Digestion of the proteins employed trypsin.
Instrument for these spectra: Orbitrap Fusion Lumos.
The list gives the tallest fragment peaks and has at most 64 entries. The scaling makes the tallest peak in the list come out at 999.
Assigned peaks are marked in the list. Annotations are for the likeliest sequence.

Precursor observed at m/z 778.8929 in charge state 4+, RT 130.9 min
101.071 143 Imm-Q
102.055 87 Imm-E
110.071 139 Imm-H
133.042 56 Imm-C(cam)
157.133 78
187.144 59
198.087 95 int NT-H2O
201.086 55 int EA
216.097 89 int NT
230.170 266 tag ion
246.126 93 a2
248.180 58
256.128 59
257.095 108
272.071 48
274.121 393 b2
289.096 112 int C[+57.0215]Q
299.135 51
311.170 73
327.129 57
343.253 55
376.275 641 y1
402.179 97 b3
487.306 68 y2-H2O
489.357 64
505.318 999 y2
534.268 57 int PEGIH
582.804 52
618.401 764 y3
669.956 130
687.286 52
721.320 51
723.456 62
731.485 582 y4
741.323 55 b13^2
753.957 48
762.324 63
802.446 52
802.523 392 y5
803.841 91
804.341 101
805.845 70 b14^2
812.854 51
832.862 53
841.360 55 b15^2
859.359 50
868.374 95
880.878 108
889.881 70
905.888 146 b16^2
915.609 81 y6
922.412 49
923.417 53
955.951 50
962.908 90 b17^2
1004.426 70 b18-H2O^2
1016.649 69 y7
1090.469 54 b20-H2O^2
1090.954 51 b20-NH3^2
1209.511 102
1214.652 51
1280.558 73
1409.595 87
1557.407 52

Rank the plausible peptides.
LC[+57.0215]QPEGIHIC[+57.0215]DGTEAENTATLALLEK[+229.1629] (very strong)

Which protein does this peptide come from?
phosphoenolpyruvate carboxykinase (GTP) (PCK2, A0ABI7ZXR9), residues 54 to 79.

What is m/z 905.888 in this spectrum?
m/z 905.888 = b16^2; the first 16 residues (LCQPEGIHICDGTEAE), charge 2+.